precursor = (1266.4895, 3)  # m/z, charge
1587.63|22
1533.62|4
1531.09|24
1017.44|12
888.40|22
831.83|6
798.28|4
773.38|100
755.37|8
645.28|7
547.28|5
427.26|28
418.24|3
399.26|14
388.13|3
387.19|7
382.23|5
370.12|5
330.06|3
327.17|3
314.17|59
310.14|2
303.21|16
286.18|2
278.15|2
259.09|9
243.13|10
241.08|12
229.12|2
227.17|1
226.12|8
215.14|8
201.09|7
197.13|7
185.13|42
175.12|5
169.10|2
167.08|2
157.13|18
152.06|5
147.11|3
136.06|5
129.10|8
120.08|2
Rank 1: LAEIIDDC[+57.0215]VT[+79.9663]S[+79.9663]EEEEELEEEEEEDPEEDRK
Assignment confidence: probable
Chemical formula: C147H231N35O76P2S; Calculated mass: 3796.4483 Da; Mass error: -0.4 ppm; Matched intensity: 78%; Organism: Homo sapiens; Residues whose order the peaks leave open: L1-A2, I5-L17, P25-E26
Annotated peaks: y1 147.11, a2 157.13, b2 185.13, internal-AE 201.09, internal-EI-CO 215.14, internal-II 227.17, internal-ID 229.12, internal-EE-H2O 241.08, internal-EI 243.13, internal-EE 259.09, a3 286.18, y2 303.21, b3 314.17, internal-EEE-H2O 370.12, y6 2+ 387.19, internal-EEE 388.13, a4 399.26, y3 418.24, b4 427.26, y4 547.28, y6-H2O 755.37, y6 773.38, y13 2+ 831.83, y7 888.40, y8 1017.44, y12 1533.62

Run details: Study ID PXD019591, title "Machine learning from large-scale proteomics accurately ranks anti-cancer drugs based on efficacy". Sample from Homo sapiens. The sample: material: cancer cell line. Enzyme: trypsin. Source instrument: Q Exactive Plus.